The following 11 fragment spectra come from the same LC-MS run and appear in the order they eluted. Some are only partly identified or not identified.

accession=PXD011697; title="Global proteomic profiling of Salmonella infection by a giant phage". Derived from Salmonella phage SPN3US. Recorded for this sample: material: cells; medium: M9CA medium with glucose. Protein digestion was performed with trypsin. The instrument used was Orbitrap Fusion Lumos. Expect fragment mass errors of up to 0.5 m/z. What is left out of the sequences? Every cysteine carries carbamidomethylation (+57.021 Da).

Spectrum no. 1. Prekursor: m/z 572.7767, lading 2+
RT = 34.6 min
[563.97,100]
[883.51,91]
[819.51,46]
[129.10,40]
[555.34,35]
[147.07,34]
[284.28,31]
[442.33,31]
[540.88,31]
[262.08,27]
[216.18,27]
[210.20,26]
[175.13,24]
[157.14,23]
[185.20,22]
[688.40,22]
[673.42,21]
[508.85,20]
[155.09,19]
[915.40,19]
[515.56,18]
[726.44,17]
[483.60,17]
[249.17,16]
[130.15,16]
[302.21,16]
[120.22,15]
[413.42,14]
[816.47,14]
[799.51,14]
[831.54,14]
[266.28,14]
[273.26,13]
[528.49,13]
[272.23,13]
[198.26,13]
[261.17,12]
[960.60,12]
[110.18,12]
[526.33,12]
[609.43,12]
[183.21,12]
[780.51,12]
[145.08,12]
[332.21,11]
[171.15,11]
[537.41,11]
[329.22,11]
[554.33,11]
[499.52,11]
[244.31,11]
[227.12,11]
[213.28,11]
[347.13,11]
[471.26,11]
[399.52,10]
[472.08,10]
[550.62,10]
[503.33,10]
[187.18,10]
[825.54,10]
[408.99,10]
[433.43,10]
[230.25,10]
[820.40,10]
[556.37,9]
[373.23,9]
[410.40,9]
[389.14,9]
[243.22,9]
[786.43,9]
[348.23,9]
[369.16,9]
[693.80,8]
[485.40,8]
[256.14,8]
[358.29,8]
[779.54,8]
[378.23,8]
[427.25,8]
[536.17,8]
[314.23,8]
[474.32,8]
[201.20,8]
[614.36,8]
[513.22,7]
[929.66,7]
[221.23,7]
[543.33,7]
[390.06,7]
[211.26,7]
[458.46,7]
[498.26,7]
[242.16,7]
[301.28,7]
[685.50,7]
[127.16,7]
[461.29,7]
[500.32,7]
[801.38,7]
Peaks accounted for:
y1 +K 147.07
y2 +H 284.28
y3 +E 413.42
y4 +I 526.33
y5 +M(ox) 673.42
y6 +I 786.43
y7 +P 883.51
y7^2 442.33
b3 +GGM(ox) 262.08
y1-H2O 129.10
y2-H2O 266.28
p-H2O^2 563.97
imm(H) 110.18
Top candidate: GGM(ox)PIM(ox)IEHK, very high
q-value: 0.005

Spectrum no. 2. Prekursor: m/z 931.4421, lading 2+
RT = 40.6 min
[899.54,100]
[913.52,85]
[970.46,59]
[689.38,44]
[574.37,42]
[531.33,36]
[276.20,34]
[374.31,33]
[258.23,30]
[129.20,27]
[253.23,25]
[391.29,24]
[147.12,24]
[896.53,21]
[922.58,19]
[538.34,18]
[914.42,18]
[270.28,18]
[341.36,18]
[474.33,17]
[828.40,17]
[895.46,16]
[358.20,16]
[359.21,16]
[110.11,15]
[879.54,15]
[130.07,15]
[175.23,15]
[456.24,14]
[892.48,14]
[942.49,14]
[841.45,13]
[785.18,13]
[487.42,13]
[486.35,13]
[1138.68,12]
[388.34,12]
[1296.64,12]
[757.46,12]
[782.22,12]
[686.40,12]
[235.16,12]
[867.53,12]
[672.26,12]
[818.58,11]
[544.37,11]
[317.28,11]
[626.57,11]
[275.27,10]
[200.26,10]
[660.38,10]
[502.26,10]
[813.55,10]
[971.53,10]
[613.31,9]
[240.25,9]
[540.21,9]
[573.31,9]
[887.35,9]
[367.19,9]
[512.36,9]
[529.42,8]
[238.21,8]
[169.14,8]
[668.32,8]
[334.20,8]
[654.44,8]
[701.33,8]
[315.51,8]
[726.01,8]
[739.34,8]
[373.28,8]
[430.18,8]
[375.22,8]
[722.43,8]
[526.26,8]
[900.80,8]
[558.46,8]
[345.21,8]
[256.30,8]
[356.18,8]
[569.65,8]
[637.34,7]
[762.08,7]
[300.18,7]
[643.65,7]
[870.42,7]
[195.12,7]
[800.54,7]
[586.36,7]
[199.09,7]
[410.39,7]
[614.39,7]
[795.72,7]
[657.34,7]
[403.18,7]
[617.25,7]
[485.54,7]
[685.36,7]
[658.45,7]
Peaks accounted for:
y1 +K 147.12
y2 +E 276.20
y3 +D 391.29
y4 +M(ox) 538.34
y5 +V 637.34
y8 +PAS 892.48
b2 +LR 270.28
b3 +P 367.19
b6 +CTG 685.36
b8 +GV 841.45
b9 +E 970.46
b11 +PA 1138.68
y1-H2O 129.20
y2-H2O 258.23
y3-H2O 373.28
y14-H2O^2 739.34
b2-NH3 253.23
a6 657.34
a9 942.49
b6-NH3 or y13^2 668.32
p-H2O^2 922.58
b9+i 971.53
Top candidate: LRPCTGGVEPASVM(ox)DEK, very high
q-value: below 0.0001

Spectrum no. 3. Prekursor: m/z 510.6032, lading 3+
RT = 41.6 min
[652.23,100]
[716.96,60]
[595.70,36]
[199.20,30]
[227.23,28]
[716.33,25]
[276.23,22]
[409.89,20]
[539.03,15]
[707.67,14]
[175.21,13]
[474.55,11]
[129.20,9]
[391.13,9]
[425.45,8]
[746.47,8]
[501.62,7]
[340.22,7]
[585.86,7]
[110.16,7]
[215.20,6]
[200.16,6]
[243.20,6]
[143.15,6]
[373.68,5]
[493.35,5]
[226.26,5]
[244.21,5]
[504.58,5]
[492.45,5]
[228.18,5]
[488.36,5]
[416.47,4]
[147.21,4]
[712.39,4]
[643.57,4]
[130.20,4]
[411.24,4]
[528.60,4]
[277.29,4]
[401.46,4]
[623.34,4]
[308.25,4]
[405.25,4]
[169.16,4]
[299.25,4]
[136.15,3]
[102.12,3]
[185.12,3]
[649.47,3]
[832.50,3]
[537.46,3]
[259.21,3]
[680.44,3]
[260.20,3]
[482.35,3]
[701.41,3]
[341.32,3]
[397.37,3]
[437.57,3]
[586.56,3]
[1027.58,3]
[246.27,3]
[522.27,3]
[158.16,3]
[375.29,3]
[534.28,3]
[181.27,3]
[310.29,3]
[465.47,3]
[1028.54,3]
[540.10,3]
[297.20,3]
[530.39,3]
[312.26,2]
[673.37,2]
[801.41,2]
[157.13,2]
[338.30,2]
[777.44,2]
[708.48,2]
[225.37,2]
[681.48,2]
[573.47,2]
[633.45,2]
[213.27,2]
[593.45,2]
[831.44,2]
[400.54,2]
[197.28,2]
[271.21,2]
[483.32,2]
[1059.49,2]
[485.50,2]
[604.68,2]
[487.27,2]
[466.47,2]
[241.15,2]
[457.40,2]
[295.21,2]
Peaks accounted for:
y1 +R 175.21
y2 +Y 338.30
y5 +PTI 649.47
y6 +P 746.47
y10^3 391.13
imm(Y) 136.15
Top candidate: ETEPQAKPPTIYR, high
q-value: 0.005

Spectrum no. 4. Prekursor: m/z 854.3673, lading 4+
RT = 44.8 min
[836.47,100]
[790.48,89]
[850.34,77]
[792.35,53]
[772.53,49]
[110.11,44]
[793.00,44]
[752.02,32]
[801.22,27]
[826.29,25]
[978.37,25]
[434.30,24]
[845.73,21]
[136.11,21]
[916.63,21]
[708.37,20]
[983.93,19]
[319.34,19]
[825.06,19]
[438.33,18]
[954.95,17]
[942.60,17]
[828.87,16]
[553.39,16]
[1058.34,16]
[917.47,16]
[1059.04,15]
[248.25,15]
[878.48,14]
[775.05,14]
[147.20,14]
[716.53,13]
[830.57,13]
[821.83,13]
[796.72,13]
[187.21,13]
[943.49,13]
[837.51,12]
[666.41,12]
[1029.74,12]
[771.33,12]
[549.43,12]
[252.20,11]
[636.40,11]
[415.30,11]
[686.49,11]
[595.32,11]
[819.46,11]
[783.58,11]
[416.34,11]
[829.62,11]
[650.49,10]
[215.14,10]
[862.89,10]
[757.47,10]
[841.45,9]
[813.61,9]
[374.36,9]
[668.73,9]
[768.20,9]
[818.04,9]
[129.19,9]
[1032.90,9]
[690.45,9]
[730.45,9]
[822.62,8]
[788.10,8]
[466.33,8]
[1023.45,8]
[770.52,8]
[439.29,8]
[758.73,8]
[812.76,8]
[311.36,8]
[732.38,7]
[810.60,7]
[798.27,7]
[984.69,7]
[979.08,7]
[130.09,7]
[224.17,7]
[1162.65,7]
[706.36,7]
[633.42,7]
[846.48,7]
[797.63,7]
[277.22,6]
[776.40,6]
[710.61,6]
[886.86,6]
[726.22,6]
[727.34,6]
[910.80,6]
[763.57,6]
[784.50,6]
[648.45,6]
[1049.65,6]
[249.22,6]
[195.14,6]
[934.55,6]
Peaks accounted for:
y1 +K 147.20
y2 +T 248.25
y3 +A 319.34
y4 +D 434.30
y5 +D 549.43
y6 +H 686.49
y7 +A 757.47
y9 +EH 1023.45
y15^2 878.48
y19^3 752.02
y26^3 1029.74
b2 +LT 215.14
b4 +NH 466.33
b5 +S 553.39
b5^2 277.22
b6 +L 666.41
b7 +Y 829.62
b7^2 415.30
b8 +L 942.60
b10 +YG 1162.65
b11^2 +H 650.49
b12^2 +C 730.45
b14^2 +AE 830.57
b16^2 +GD 916.63
y1-H2O 129.19
y18-H2O^2 1049.65
b3-H2O 311.36
b6-H2O 648.45
a2 187.21
y13^2 or b20-H2O^3 792.35
imm(H) 110.11
imm(Y) 136.11
b8+i 943.49
Top candidate: LTNHSLYLYGHCAEGDCREDEHAHDDATK, very high
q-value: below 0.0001

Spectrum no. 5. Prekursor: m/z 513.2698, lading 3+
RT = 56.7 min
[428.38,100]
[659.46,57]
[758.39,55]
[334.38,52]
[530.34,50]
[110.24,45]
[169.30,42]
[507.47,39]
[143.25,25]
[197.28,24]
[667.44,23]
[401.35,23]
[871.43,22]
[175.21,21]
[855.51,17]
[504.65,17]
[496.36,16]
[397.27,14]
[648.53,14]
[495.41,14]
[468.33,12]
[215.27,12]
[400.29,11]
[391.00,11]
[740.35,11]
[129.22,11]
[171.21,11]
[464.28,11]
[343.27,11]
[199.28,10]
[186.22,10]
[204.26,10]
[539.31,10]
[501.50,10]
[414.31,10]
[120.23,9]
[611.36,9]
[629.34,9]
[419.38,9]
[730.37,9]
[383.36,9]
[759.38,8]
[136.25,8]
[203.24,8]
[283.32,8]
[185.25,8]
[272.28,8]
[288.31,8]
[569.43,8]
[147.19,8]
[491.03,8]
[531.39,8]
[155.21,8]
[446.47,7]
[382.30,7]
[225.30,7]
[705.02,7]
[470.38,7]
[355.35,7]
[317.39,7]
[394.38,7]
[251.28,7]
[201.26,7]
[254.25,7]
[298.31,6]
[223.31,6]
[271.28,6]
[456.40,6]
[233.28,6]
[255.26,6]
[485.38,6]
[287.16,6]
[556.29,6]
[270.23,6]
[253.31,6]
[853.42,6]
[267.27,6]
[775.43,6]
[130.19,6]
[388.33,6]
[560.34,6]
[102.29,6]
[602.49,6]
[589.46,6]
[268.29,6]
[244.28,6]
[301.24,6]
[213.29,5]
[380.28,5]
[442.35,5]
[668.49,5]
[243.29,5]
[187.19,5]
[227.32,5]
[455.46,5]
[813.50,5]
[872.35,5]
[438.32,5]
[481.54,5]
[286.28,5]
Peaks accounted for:
y1 +R 175.21
y2 +I 288.31
y3 +L 401.35
y4 +E 530.34
y5 +H 667.44
y5^2 334.38
y6^2 +I 391.00
y10^2 648.53
y11^2 +L 705.02
b2 +EL 243.29
b5 +DRD 629.34
b6 +E 758.39
b7 +I 871.43
b9^2 +HE 569.43
y2-H2O 270.23
y3-H2O 383.36
b5-H2O 611.36
b6-H2O 740.35
b7-H2O 853.42
a2 215.27
p-H2O^3 507.47
imm(H) 110.24
y4+i 531.39
y5+i 668.49
b6+i 759.38
b7+i 872.35
Top candidate: ELDRDEIHELIR, very high
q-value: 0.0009

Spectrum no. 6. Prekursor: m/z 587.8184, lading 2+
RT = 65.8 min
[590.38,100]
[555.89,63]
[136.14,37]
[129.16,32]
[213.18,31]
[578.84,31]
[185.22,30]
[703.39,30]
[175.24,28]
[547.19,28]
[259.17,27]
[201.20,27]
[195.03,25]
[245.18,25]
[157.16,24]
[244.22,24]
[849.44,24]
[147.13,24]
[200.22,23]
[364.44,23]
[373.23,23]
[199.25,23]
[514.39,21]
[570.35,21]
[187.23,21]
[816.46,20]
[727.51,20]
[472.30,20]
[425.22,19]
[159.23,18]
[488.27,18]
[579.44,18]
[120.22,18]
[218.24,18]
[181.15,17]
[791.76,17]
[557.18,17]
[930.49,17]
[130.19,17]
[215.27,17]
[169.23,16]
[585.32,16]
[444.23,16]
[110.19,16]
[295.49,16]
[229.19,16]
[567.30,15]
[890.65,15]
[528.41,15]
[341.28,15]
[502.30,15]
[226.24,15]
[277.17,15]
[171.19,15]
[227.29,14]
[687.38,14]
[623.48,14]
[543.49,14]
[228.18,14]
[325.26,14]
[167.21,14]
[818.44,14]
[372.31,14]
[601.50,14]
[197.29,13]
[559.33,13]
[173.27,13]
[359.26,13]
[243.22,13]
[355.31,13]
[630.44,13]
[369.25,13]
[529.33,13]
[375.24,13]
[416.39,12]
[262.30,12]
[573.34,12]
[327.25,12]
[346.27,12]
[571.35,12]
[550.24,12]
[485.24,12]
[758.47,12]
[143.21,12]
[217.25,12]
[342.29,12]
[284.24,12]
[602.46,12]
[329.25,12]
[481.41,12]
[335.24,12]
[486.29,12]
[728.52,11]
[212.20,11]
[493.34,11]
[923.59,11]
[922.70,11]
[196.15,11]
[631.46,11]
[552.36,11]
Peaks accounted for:
y1 +K 147.13
y2 +A 218.24
y3 +Q 346.27
y4 +F 493.34
y5 +P 590.38
y6 +L 703.39
y7 +L 816.46
y8 +N 930.49
b2 +M(ox)P 245.18
b3 +N 359.26
b4 +L 472.30
b5 +L 585.32
y1-H2O 129.16
b5-H2O 567.30
a2 217.25
a4 444.23
p-H2O^2 578.84
Top candidate: M(ox)PNLLPFQAK, very high
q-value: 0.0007

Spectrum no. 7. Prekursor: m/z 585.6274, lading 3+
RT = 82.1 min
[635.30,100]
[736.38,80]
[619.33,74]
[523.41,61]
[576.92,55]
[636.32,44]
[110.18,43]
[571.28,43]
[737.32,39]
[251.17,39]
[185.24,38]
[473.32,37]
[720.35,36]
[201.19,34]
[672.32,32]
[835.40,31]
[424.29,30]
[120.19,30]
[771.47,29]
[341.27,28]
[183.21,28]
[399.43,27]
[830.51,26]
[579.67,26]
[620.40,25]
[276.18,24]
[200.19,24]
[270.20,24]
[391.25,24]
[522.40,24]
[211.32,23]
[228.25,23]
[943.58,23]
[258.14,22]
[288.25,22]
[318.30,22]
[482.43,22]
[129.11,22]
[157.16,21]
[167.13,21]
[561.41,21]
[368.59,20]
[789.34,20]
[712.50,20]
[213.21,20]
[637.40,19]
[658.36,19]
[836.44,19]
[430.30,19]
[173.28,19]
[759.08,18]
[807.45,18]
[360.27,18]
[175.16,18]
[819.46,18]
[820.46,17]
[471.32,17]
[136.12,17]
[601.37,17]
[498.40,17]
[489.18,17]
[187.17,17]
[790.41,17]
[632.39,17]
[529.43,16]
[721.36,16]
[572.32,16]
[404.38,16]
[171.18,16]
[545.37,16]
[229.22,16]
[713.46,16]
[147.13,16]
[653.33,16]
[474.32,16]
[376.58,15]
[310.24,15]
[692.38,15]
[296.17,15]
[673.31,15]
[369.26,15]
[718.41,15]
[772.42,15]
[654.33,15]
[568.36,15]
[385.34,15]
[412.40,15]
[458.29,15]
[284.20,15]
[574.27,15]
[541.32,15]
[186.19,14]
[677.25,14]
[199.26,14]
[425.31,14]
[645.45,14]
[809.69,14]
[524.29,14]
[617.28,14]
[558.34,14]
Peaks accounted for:
y1 +K 147.13
y2 +E 276.18
y3 +D 391.25
y5 +PM(ox) 635.30
y7 +VT 835.40
b8 807.45
b8^2 404.38
b6-H2O 619.33
a2 251.17
b7-H2O or y6-H2O 718.41
y6 or b7 736.38
imm(F) 120.19
b6-H2O+i 620.40
y5+i 636.32
y7+i 836.44
Top candidate: MFTGSIVALVTPM(ox)DEK, high
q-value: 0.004

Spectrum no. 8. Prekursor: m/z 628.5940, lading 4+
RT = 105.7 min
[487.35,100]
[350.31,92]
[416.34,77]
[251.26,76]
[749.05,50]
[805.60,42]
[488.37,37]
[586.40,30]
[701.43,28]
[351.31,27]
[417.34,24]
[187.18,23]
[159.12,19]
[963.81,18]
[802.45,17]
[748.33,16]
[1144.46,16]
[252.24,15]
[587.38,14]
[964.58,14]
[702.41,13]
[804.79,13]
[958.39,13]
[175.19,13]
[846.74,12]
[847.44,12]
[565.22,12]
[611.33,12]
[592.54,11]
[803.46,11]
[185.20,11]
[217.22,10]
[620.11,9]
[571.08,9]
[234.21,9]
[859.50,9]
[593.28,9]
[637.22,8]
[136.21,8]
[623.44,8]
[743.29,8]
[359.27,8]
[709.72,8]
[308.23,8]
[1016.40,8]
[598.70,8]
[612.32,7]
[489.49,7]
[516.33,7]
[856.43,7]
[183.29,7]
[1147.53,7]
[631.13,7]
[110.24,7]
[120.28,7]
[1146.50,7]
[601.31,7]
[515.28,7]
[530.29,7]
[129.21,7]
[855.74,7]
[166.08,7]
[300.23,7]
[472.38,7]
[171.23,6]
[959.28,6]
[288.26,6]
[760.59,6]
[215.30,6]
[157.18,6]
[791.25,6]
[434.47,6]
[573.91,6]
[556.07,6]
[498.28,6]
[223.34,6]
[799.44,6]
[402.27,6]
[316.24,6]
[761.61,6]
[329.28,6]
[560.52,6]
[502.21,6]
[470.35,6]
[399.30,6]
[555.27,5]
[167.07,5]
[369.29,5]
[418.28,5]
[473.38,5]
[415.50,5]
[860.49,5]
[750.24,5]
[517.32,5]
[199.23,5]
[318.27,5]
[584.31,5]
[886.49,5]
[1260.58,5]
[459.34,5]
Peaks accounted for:
y1 +R 175.19
y2 +I 288.26
y3 +A 359.27
y4 +G 416.34
y5 +A 487.35
y6 +V 586.40
y7 +D 701.43
y8 +T 802.45
b2 +LH 251.26
b3 +V 350.31
b5 +PI 560.52
b8 +GEI 859.50
b14^2 748.33
b18^2 963.81
y1-H2O 157.18
y4-NH3 399.30
y5-NH3 470.35
y9-NH3 886.49
b16-H2O^2 846.74
imm(H) 110.24
b3+i 351.31
y4+i 417.34
y5+i 488.37
y6+i 587.38
y7+i 702.41
y8+i 803.46
b8+i 860.49
Top candidate: LHVPIGEILHVGDDLTTDVAGAIR, very high
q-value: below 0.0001

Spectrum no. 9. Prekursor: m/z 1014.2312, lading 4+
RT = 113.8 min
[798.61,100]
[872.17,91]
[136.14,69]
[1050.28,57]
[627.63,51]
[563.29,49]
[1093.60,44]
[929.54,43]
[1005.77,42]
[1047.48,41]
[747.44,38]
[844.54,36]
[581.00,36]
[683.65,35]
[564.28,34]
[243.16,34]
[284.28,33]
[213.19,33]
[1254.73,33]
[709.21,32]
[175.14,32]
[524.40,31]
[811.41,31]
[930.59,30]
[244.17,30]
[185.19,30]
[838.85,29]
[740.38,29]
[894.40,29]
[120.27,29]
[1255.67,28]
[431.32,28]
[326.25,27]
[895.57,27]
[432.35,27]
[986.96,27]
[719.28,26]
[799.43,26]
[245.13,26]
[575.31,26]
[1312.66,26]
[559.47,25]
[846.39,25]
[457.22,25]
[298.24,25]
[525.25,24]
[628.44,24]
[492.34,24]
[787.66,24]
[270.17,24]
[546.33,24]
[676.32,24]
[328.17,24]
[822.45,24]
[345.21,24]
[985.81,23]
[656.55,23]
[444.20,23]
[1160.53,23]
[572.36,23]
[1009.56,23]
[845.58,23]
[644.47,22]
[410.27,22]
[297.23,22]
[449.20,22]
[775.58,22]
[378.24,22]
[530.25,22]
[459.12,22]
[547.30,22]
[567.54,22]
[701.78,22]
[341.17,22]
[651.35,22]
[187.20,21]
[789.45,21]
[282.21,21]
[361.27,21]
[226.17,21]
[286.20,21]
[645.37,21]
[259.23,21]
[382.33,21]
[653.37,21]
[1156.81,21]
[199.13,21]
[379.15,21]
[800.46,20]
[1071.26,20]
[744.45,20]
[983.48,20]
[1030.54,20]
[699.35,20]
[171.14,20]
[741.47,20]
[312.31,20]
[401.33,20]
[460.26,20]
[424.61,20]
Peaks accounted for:
y1 +R 175.14
y3 +IG 345.21
y5 +NS 546.33
y7 +YL 822.45
y9 +HA 1030.54
y12 +GPQ 1312.66
y15^2 +PSV 798.61
y16^2 +F 872.17
y17^2 +D 929.54
y20^2 +AGL 1050.28
y21^2 +S 1093.60
b5 575.31
b6 +T 676.32
b7 +A 747.44
b10 +DGQ 1047.48
b11 +I 1160.53
b22^2 1156.81
b3-H2O 298.24
imm(F) 120.27
imm(Y) 136.14
Top candidate: APM(ox)MQTADGQIEESYSISAGLDFPSVGPQHAYLNSIGR, low; or APMM(ox)QTADGQIEESYSISAGLDFPSVGPQHAYLNSIGR, low
Too few site-determining ions to place the modification firmly.

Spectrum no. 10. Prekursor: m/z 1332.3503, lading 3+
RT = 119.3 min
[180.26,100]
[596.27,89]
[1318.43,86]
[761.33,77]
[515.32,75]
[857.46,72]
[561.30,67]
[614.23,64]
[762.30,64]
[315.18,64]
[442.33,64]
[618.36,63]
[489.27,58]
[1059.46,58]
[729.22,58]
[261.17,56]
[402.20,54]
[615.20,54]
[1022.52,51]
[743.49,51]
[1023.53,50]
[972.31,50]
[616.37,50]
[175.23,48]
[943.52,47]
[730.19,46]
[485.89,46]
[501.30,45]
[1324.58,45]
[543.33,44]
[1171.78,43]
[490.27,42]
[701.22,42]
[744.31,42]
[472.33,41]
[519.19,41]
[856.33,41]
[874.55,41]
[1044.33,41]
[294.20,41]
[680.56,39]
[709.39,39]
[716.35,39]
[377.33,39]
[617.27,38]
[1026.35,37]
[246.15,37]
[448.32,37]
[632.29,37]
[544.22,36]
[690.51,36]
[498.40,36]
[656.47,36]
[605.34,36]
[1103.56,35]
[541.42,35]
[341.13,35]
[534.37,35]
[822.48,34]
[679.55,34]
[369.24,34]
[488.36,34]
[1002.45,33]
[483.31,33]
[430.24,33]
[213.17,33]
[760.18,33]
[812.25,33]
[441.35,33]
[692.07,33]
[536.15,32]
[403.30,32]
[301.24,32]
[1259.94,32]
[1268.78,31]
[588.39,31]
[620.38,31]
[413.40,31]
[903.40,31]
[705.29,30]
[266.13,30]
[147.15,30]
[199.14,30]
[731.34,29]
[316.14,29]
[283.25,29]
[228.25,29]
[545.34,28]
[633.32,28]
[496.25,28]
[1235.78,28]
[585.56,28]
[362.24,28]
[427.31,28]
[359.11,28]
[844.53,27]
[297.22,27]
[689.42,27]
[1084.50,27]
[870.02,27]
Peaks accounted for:
y1 +R 175.23
y4 +TVN 489.27
y6 +NQ 731.34
y7 +I 844.53
y8 +V 943.52
b2 +LM(ox) 261.17
b3 +T 362.24
b5 +QA 561.30
b6 +A 632.29
b7 +E 761.33
b10 +IGA 1002.45
b11-NH3 1084.50
Top candidate: LM(ox)TQAAEIGAVIM(ox)PPVPAFYHLPQTLDDVINQTVNR, high
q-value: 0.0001

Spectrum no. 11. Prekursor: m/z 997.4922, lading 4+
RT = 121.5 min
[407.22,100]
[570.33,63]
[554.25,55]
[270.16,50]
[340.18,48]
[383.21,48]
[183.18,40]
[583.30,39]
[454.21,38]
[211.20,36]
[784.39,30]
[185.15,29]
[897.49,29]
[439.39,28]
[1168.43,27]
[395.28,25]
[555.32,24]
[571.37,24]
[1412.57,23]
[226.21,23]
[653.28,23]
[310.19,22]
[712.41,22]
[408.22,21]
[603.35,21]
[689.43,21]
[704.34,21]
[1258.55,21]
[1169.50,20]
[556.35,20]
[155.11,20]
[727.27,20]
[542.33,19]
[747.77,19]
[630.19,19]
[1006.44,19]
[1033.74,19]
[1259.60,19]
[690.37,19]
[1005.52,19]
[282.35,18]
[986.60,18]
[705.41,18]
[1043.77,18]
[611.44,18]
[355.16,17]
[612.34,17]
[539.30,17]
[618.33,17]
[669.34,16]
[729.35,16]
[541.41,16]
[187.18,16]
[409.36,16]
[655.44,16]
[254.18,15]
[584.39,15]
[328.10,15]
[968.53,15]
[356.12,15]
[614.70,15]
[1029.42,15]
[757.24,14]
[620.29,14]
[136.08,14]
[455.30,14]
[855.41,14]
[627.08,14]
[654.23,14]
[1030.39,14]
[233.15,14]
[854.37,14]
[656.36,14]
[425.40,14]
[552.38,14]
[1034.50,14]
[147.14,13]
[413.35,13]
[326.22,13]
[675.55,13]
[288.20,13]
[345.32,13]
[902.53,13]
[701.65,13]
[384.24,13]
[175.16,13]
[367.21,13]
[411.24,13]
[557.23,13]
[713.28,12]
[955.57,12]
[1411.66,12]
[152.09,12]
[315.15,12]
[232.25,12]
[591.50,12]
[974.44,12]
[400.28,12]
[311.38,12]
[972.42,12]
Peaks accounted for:
y1 +K 147.14
y2 +Y 310.19
y3 +P 407.22
y4 +Y 570.33
y5 +V 669.34
y6 +D 784.39
y7 +I 897.49
b2 +IA 185.15
b4 +PI 395.28
b5 +F 542.33
b6 +F 689.43
a3 254.18
imm(Y) 136.08
y3+i 408.22
y4+i 571.37
Top candidate: IAPIFFNTM(ox)EDAGALPIEVDVSNLNMGDVIDVYPYK, moderate; or IAPIFFNTMEDAGALPIEVDVSNLNM(ox)GDVIDVYPYK, very low
Too few site-determining ions to place the modification firmly.